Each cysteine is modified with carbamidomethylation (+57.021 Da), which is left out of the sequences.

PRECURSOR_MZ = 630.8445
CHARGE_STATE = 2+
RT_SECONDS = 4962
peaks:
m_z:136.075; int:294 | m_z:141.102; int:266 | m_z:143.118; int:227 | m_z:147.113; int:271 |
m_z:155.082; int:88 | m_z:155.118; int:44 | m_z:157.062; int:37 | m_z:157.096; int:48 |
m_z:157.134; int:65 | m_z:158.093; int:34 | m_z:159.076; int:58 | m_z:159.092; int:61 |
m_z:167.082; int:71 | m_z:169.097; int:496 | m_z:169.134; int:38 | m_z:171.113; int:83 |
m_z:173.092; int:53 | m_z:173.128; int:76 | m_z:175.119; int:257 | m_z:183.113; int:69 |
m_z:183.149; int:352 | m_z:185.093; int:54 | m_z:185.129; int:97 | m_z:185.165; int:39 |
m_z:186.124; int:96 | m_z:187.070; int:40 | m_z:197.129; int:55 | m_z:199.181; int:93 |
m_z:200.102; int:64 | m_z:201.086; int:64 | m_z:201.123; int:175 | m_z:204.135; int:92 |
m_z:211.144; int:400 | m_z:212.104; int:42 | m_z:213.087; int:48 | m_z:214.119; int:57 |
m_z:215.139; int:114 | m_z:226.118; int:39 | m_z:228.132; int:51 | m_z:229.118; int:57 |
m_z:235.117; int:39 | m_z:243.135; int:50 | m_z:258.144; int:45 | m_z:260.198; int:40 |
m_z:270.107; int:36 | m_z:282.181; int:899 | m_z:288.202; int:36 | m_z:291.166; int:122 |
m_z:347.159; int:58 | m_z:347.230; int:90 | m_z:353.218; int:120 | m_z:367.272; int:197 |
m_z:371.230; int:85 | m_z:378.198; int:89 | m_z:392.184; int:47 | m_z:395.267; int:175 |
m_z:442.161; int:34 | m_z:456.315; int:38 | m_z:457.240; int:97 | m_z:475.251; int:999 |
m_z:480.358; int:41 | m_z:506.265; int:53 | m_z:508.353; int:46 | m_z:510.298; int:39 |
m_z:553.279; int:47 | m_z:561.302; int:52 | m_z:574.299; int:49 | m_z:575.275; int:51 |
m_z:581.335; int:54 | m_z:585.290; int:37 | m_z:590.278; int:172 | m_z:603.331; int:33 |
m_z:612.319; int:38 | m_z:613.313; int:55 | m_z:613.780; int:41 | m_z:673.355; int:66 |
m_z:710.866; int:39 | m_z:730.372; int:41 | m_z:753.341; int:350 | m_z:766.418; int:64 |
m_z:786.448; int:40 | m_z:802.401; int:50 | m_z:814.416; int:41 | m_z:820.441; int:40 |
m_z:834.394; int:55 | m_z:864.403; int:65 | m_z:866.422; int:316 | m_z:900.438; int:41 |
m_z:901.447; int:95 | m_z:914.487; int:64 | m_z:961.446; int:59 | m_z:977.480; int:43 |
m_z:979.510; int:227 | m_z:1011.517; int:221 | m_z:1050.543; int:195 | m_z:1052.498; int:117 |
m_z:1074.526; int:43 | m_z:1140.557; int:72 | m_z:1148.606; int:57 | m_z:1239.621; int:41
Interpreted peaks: y1 +K at 147.113; y2 +G at 204.135; y3 +S at 291.166; y4 +S at 378.198; y5 +P at 475.251; y6 +D at 590.278; y7 +Y at 753.341; y8 +I at 866.422; y9 +L at 979.510; y10 +A at 1050.543; y11++ +P at 574.299; b2 +LP at 211.144; b3 +A at 282.181; b4 +L at 395.267; b5 +I at 508.353; b7 +YD at 786.448; y2-H2O at 186.124; y5-H2O at 457.240; a2 at 183.149; a4 at 367.272; a5 at 480.358; internal PA-CO at 141.102; internal PS-CO at 157.096; internal AL-CO at 157.134; internal PS-H2O at 167.082; internal PA at 169.097; internal PS at 185.093; internal AL at 185.129; internal DP at 213.087; internal IYD at 392.184; internal PALIYD at 673.355; imm. Y at 136.075
ID: LPALIYDPSSGK
Assignment confidence: 0.99
Alternative assignments: -
Chemical formula: C58H93N13O18; Precursor mass error: -1.4 ppm; Cleavages seen: 11 of 11; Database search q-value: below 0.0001; Protein: Uncharacterized protein (Rmet_2832, Q1LJH1); Residues: 134-145; Protein's organism: Cupriavidus metallidurans; Neutral mass: 1259.674 Da

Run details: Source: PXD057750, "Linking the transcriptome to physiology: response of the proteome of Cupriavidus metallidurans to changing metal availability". Organism of origin: Cupriavidus metallidurans CH34. The sample: medium: Tris-buffered mineral salt medium with sodium gluconate. Proteins were proteolysed with trypsin. Spectra were recorded on Orbitrap Exploris 480 using HCD fragmentation.